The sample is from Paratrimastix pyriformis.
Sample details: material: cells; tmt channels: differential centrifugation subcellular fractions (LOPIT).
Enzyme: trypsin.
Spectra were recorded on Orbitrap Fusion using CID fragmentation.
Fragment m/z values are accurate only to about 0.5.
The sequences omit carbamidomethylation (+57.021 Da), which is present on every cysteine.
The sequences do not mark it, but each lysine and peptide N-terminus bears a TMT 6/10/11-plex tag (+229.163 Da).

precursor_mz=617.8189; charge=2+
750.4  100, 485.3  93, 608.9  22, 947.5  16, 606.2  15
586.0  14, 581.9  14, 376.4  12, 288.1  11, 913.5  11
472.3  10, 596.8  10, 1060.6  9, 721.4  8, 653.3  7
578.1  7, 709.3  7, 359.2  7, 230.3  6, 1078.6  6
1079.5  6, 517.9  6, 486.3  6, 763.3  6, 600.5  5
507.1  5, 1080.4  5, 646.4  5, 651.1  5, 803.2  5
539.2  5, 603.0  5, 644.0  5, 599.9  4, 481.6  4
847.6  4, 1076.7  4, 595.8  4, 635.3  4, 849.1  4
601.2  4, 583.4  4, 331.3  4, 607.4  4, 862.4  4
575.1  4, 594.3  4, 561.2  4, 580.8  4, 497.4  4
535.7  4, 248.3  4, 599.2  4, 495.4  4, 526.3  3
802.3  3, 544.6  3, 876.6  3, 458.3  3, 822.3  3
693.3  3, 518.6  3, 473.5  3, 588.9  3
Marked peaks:
mz,ion
750.4,b4
485.3,y3
608.9,precursor-H2O^2
913.5,b5
472.3,b2
1060.6,b6
359.2,b1
486.3,y3 iso1
763.3,y5
635.3,b3
331.3,a1
607.4,a3
473.5,b2 iso1
Potential peptides:
#1 EIYN(+0.98)YFR	secure, 99%
Share of listed intensity explained: 49%
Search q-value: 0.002
Source protein: Transaldolase (PAPYR_925, A0ABQ8UW30)
Observed mass: 1233.623 Da